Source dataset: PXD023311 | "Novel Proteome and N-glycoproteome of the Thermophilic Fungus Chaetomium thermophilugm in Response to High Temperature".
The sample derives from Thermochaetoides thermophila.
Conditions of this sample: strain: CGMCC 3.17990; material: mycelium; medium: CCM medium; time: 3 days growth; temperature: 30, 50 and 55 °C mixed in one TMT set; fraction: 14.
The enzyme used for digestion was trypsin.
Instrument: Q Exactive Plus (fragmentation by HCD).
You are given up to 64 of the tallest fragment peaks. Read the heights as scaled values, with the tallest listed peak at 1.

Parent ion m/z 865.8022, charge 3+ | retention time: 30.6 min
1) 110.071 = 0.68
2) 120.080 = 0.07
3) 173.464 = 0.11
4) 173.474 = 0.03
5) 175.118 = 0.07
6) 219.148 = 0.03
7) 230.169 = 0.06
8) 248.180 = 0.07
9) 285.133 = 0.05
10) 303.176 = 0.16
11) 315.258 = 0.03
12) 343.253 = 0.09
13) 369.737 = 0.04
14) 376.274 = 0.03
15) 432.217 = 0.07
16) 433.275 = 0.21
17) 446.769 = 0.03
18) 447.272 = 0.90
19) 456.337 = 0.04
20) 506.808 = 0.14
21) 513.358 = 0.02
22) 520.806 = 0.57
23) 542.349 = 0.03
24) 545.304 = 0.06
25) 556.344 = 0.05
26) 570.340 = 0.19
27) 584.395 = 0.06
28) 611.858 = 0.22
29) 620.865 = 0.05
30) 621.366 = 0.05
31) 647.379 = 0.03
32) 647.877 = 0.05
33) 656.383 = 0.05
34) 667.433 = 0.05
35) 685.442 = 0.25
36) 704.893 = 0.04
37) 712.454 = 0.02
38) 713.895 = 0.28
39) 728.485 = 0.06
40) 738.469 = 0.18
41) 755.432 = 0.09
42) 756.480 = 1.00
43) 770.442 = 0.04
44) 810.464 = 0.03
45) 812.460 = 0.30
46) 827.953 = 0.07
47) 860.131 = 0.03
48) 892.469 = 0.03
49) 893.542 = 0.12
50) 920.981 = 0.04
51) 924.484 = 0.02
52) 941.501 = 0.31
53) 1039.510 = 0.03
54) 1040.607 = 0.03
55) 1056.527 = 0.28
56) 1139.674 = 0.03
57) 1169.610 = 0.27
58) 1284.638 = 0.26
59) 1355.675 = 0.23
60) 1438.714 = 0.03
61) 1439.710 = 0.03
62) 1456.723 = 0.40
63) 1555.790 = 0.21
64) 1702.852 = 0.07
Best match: (tmt)-IIGATAHFVTADLDEGPIIEQR
Confidence: 99%
Mods: a TMT 6/10/11-plex tag on the N-terminus | Theoretical neutral mass: 2594.3907 Da | Precursor mass error: -2.3 ppm | Cleavages seen: 20 of 21 | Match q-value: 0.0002 | Residues the ladder does not order: P17-I18
Marked peaks:
ion	m/z
b(6)	756.480
b(7)++	447.272
H immonium	110.071
b(8)++	520.806
y(13)	1456.723
y(8)	941.501
y(7)	812.460
b(12)++	713.895
y(9)	1056.527
y(10)	1169.610
y(11)	1284.638
b(5)	685.442
y(12)	1355.675
b(10)-H2O++	611.858
y(14)	1555.790
b(9)++	570.340
b(6)-H2O	738.469
y(2)	303.176
b(7)	893.542
y(6)	755.432
b(1)	343.253
b(14)++	827.953
y(1)	175.118
F immonium	120.080
y(15)	1702.852
y(3)	432.217
b(4)	584.395
y(4)	545.304
a(6)	728.485
cleaved tag	230.169
b(10)++ 13C	621.366
b(11)-H2O++ 13C	647.877
b(10)++	620.865
b(5)-H2O	667.433
b(11)++	656.383
int(HF)	285.133
b(2)	456.337
b(13)++	770.442
b(12)-H2O++	704.893
b(16)++	920.981
b(11)-H2O++	647.379
b(9)	1139.674
b(15)++	892.469
a(1)	315.258
y(13)-H2O 13C	1439.710
y(13)-H2O	1438.714
b(8)	1040.607
y(9)-NH3	1039.510
p-NH3+++	860.131
b(3)	513.358